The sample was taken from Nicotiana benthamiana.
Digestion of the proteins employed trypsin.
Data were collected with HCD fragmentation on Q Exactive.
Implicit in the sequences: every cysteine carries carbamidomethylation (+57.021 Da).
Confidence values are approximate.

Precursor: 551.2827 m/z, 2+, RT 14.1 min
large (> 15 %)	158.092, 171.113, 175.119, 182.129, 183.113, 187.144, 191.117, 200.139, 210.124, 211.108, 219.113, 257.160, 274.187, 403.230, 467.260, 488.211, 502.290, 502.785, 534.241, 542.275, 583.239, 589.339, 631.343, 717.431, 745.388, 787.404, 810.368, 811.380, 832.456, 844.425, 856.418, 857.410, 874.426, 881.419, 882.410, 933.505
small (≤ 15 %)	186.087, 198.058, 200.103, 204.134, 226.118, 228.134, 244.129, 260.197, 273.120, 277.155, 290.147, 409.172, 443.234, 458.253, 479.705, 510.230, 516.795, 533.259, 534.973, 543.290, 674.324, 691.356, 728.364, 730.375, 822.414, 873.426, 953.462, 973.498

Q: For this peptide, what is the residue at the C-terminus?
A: That is arginine (R).

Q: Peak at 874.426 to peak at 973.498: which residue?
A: The interval measures 99.072 and matches valine (V), residue mass 99.068.

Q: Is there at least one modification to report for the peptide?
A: Modifications to report: none.

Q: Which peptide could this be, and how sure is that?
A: QVENEVEVR
Confidence in the match: almost certain, 99%

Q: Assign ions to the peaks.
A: y1-NH3 158.092, y1 175.119, a2 200.139, b2-H2O 210.124, b2-NH3 211.108, b2 228.134, y2-NH3 257.160, y2 274.187, y3 403.230, precursor-H2O++ 542.275, b5-NH3 583.239, y5 631.343, y6-NH3 728.364, y6 745.388, b7-H2O 810.368, y7-H2O 856.418, y7 874.426, y8 973.498

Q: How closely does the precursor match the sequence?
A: Taking 551.2804 as the calculated m/z, the error equals +4.2 ppm.

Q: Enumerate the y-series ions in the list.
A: y1, y2, y3, y5, y6, y7 and y8.

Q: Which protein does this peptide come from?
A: glycine--tRNA ligase (LOC104226062, A0A1U7WC61, Nicotiana sylvestris), residues 445 to 453; number of other genes with the same peptide: 1.